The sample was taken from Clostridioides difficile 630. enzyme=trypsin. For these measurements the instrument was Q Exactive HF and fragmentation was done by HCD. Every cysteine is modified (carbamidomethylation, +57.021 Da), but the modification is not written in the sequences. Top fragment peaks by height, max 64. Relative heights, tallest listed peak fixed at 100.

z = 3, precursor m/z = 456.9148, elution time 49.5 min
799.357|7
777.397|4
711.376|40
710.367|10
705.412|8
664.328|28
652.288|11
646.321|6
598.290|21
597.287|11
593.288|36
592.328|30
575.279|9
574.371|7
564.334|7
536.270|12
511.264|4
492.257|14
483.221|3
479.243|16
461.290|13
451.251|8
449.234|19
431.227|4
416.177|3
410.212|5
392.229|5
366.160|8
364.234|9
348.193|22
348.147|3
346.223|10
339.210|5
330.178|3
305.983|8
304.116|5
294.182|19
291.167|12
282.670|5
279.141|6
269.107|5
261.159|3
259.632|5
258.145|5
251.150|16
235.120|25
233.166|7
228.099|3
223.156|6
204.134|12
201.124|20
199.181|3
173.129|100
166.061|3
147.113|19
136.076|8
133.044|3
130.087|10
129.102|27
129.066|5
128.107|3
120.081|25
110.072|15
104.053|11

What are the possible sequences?
#1 MPHLLIAGSTGSGK (confidence 0.99)

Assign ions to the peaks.
  593.29 y7
  592.33 b5
  664.33 y8
  129.10 y1-H2O
  348.19 y4
  147.11 y1
  449.23 y5
  479.24 b4
  110.07 H immonium
  461.29 internal-PHLL
  536.27 y6
  204.13 y2
  291.17 y3
  104.05 M immonium
  130.09 y1-NH3
  575.28 y7-H2O
  364.23 internal-HLL
  705.41 b6
  366.16 b3
  451.25 a4
  574.37 internal-PHLLI
  564.33 a5
  646.32 y8-H2O
  259.63 y6-H2O++
  431.23 y5-H2O
  348.15 b3-H2O
  330.18 y4-H2O

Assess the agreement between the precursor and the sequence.
Theoretical m/z 456.9150; mass error -0.4 ppm.

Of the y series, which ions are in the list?
y1, y2, y3, y4, y5, y6, y7 and y8.

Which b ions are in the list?
b3, b4, b5 and b6.

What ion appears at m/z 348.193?
The peak at m/z 348.193 belongs to y4, i.e. the last 4 residues (GSGK), charge 1+.